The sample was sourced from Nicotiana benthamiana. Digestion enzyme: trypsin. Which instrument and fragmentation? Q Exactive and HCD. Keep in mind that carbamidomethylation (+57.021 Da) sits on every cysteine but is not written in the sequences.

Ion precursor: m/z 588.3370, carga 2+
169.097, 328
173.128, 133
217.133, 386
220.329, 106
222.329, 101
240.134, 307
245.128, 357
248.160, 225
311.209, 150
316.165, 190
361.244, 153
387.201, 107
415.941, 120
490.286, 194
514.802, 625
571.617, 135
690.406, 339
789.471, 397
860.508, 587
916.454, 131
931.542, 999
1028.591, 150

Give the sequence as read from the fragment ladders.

The precursor at m/z 588.3370 with charge 2+ has a neutral mass of 1174.659 Da.

Start at 19.018 (water plus a proton) and follow the y series from the C-terminus:
y2 248.160: +229.142 = a gap, perhaps K + T
y3 361.244: +113.084 = L/I
y4 490.286: +129.042 = maybe E
y6 690.406: +200.120 = a gap, perhaps L/I + S, or T + V
y7 789.471: +99.065 = V
y8 860.508: +71.037 = A
y9 931.542: +71.034 = A
y10 1028.591: +97.049 = P
MH+ minus the last y ion: 147.08 = F

The b ladder begins at 1.007 (a proton) and is read from the N-terminus:
b2 245.128: +244.121 = a gap, perhaps F + P, or L/I + M
b3 316.165: +71.037 = A
b4 387.201: +71.036 = A

Partial sequence: FPAAV[200.120 Da][129.042 Da]L[229.142 Da]. L is written for L/I.

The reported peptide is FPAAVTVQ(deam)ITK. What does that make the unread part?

200.120 = TV (calculated 200.116)
129.042 = Q(deam) (calculated 129.043)
229.142 = TK (calculated 229.143)
Peptide mass: 1174.660 Da (calculated).

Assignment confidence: 0.99
Fragment ions: 169.097 is internal PA | 217.133 is a2 | 240.134 is internal PAA | 245.128 is b2 | 248.160 is y2 | 316.165 is b3 | 361.244 is y3 | 387.201 is b4 | 490.286 is y4 | 514.802 is y10²⁺ | 690.406 is y6 | 789.471 is y7 | 860.508 is y8 | 931.542 is y9 | 1028.591 is y10